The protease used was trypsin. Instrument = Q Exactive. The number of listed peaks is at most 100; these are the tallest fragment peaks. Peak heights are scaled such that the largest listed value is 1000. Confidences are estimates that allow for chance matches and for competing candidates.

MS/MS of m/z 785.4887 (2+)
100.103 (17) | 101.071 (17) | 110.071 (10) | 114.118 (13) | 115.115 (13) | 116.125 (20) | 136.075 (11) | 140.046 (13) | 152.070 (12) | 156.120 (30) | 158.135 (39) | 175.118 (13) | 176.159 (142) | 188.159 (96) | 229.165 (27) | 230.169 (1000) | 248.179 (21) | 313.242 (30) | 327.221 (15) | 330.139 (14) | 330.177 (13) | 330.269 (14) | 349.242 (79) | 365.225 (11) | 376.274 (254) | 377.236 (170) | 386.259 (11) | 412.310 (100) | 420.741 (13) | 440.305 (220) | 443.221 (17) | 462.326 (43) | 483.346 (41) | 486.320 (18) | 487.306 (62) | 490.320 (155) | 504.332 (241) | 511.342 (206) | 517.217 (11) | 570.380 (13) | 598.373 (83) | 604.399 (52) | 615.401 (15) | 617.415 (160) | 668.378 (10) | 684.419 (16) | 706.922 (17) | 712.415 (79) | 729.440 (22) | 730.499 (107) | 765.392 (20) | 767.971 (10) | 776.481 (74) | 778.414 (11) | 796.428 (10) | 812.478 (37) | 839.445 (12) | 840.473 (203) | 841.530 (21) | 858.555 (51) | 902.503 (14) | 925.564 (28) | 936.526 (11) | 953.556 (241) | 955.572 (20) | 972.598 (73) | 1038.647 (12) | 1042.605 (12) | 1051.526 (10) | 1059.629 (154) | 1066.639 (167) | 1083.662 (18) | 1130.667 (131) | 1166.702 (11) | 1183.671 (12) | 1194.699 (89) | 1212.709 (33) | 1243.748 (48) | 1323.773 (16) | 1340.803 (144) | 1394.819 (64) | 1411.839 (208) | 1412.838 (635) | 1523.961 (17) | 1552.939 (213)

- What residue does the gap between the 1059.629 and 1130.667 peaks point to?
  The gap equals 71.038 and corresponds to alanine (A), which has a residue mass of 71.037.

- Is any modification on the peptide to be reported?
  Yes, it bears a TMT 6/10/11-plex tag on the N-terminus and a TMT 6/10/11-plex tag on K10.

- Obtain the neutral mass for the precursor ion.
  1568.963 Da, from (m/z − 1.00728) × 2.

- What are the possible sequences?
  1. [TMT6plex]-PLASNQLIQK[TMT6plex] (confidence 99%)

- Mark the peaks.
  Imm-Q at 101.07 | cleaved tag at 230.17 | b1 at 327.22 | int(SNQ) at 330.14 | y1 at 376.27 | a2 at 412.31 | b2 at 440.31 | int(SNQL) at 443.22 | a3 at 483.35 | y2-H2O at 486.32 | y2-NH3 at 487.31 | y2 at 504.33 | b3 at 511.34 | a4 at 570.38 | b4 at 598.37 | y3 at 617.42 | a5 at 684.42 | b5 at 712.42 | y4 at 730.50 | prec-H2O²⁺ at 776.48 | a6 at 812.48 | b6 at 840.47 | y5-NH3 at 841.53 | y5 at 858.56 | a7 at 925.56 | b7-NH3 at 936.53 | b7 at 953.56 | y6-NH3 at 955.57 | y6 at 972.60 | a8 at 1038.65 | y7-NH3 at 1042.61 | y7 at 1059.63 | b8 at 1066.64 | y8 at 1130.67 | a9 at 1166.70 | b9 at 1194.70 | y9 at 1243.75

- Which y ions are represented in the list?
  y1, y2, y3, y4, y5, y6, y7, y8 and y9.